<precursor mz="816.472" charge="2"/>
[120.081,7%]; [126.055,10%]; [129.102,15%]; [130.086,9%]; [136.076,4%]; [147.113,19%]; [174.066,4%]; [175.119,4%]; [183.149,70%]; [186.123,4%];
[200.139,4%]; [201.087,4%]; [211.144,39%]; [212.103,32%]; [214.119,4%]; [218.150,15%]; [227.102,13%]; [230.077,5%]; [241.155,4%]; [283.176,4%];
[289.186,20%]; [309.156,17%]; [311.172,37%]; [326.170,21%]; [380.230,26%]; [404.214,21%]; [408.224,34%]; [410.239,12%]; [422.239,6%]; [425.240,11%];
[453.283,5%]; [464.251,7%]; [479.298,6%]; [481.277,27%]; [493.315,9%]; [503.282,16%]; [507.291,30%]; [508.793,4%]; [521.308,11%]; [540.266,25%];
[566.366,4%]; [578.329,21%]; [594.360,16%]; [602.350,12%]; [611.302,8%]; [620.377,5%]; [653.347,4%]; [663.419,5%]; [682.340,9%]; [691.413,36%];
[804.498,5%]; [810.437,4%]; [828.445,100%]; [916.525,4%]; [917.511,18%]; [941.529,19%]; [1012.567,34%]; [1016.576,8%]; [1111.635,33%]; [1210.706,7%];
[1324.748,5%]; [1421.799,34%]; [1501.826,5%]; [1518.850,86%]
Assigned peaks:
- 147.113: y1 +K
- 218.150: y2 +A
- 289.186: y3 +A
- 404.214: y4 +D
- 503.282: y5 +V
- 602.350: y6 +V
- 828.445: y8 +PE
- 941.529: y9 +I
- 1012.567: y10 +A
- 1111.635: y11 +V
- 1210.706: y12 +V
- 1324.748: y13 +N
- 1421.799: y14 +P
- 1518.850: y15 +P
- 211.144: b2 +LP
- 422.239: b4 +PN
- 521.308: b5 +V
- 620.377: b6 +V
- 691.413: b7 +A
- 804.498: b8 +I
- 129.102: y1-H2O
- 130.086: y1-NH3
- 200.139: y2-H2O
- 810.437: y8-H2O
- 1501.826: y15-NH3
- 183.149: a2
- 493.315: a5
- 663.419: a7
- 186.123: int. NV-CO
- 212.103: int. PN
- 214.119: int. NV
- 227.102: int. PE
- 309.156: int. PPN
- 311.172: int. PNV
- 326.170: int. PEV
- 408.224: int. PPNV
- 410.239: int. PNVV
- 425.240: int. PEVV
- 481.277: int. PNVVA
- 507.291: int. PPNVV
- 540.266: int. PEVVD
- 578.329: int. PPNVVA
- 594.360: int. PNVVAI
- 611.302: int. PEVVDA
Plausible peptides:
1. LPPNVVAIPEVVDAAK 0.99
Formula: C75H126N18O22 | Calculated mass: 1630.9294 Da | Backbone bonds with an ion: 14 of 15 | Observed mass: 1630.929 Da

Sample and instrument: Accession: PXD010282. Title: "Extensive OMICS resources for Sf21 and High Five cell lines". The study covers Spodoptera frugiperda and Trichoplusia ni. Recorded for this sample: strain: Sf21; material: cells; extract: tryptic peptides, high pH reversed-phase prefractionated; method: MaxQuant Andromeda peak list, HCD FTMS. The protease used was trypsin. Charge deconvolution was applied to those fragments whose charge was readable.